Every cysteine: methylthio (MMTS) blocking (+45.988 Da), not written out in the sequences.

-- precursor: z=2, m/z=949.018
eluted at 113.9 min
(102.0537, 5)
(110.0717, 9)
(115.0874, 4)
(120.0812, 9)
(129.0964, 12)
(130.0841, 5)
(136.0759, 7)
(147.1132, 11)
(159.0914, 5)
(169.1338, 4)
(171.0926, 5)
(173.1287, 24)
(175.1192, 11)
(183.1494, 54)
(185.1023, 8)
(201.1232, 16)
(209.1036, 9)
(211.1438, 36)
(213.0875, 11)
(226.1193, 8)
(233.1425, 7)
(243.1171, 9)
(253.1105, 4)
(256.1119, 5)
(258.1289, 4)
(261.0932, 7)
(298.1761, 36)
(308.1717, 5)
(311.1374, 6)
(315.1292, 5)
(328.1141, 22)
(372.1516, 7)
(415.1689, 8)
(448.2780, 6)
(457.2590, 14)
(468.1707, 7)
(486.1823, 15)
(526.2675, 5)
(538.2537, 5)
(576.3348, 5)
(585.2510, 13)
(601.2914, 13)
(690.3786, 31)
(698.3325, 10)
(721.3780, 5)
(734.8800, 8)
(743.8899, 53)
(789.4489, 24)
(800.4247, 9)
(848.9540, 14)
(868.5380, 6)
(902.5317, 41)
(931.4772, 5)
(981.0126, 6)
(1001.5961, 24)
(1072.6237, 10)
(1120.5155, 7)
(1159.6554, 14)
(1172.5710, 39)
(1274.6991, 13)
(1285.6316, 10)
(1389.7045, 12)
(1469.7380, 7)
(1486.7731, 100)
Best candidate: SLPLPDDSAVLVNQSTLK
Certainty: almost certain, 99%
Elemental formula: C83H141N21O29 | Intensity explained: 68% | Bond coverage: 14 of 17 | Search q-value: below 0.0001 | Species: Gallus gallus | Residues whose order the peaks leave open: S1-L2, S15-L17
Peak identities:
147.1132  y1
448.2780  y4
576.3348  y5
690.3786  y6
789.4489  y7
902.5317  y8
1001.5961  y9
1072.6237  y10
1159.6554  y11
1274.6991  y12
1389.7045  y13
1486.7731  y14
743.8899  y14++
800.4247  y15++
848.9540  y16++
201.1232  b2
298.1761  b3
130.0841  y1-NH3
1469.7380  y14-NH3
734.8800  y14-H2O++
173.1287  a2
183.1494  internal LP-CO
211.1438  internal LP
213.0875  internal PD
328.1141  internal PDD
486.1823  internal PDDSA
538.2537  internal PLPDD
585.2510  internal PDDSAV

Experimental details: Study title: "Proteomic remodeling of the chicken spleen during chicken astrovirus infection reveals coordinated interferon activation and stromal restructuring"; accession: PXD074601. Organism(s): Gallus gallus. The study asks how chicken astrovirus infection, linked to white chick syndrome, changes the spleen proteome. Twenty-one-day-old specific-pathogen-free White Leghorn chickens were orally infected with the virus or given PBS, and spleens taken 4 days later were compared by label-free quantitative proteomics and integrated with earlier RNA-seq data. Conditions of this sample: strain: specific-pathogen-free White Leghorn; material: spleen; time: 4 days post-infection. enzyme=trypsin. Instrument used: Q Exactive.